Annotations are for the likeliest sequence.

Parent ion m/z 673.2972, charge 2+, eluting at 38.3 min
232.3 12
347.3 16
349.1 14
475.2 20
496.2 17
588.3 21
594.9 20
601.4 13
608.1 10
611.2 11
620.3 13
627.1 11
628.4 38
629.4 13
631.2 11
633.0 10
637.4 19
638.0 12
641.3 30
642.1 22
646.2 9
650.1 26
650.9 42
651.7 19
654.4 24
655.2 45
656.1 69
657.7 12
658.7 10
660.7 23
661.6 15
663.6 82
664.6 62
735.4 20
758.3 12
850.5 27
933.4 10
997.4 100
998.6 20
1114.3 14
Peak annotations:
- y2, 232.3
- y3, 347.3
- y4, 475.2
- y5, 588.3
- y6, 735.4
- y7, 850.5
- y8, 997.4
- b2, 349.1
- b3, 496.2
- b4, 611.2
- b5, 758.3
- y8 M+1, 998.6
Top hit: [+57.0215]-YQM[+15.9949]DFLQDGR
Match confidence: 0.70

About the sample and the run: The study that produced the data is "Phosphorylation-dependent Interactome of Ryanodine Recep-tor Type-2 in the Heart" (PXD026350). The material is from Mus musculus. Sample details: material: heart ventricle lysate; treatment: anti-RyR2 antibody. Digestion of the proteins employed trypsin. Fragmentation by CID; spectra measured on LTQ Orbitrap Discovery. The fragment scans are low resolution (about ±0.5 m/z).